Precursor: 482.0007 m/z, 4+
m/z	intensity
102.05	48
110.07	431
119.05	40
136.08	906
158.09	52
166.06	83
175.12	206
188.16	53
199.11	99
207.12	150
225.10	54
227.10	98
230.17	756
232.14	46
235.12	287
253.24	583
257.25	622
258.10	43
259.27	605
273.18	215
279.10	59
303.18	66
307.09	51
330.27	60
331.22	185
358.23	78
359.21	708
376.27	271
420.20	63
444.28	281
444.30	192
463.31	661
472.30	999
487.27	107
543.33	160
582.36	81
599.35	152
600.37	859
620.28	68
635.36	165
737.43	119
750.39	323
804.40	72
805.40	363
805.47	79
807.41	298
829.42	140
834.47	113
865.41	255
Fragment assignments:
E immonium	102.05
H immonium	110.07
Y immonium	136.08
internal PE-CO	199.11
internal PH-CO	207.12
internal HS	225.10
internal PE	227.10
whole tag	230.17
internal PH	235.12
internal YD	279.10
a1	331.22
b1	359.21
y1	376.27
a2	444.30
y2	463.31
b2	472.30
y3-H2O	582.36
y3	600.37
b3	635.36
y4	737.43
b4	750.39
y5	834.47
b5	865.41
Ranking: {"[TMT6plex]-ELYDDPEPHHSK[TMT6plex]": "99%"}
Molecular formula: C80[13C]8H131N19[15N]2O27; Precursor error: +0.2 ppm; Intensity explained: 63%; Bonds covered: 10 of 11; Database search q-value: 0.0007; Source protein: Dynein heavy chain, axonemal (MGAL_10B002920, A0A8B6BVQ6); Residues: 3267-3278; Species: Mytilus galloprovincialis; Precursor neutral mass: 1923.974 Da; Order not shown by the fragments: P6-E7

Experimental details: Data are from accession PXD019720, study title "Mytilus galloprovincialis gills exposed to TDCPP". Source species: Mytilus galloprovincialis. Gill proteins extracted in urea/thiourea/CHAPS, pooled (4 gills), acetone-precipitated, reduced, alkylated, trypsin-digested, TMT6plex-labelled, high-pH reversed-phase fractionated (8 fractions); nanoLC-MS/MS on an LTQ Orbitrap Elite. Sample details: run type: fraction series; material: gills; mixed conditions: control, solvent control (acetone) and TDCPP 10 µg/L at 7 and 28 days; extract: high pH reversed-phase peptide fraction; fraction: fraction 3. Proteolysis was carried out with trypsin. MS/MS acquired on LTQ Orbitrap Elite.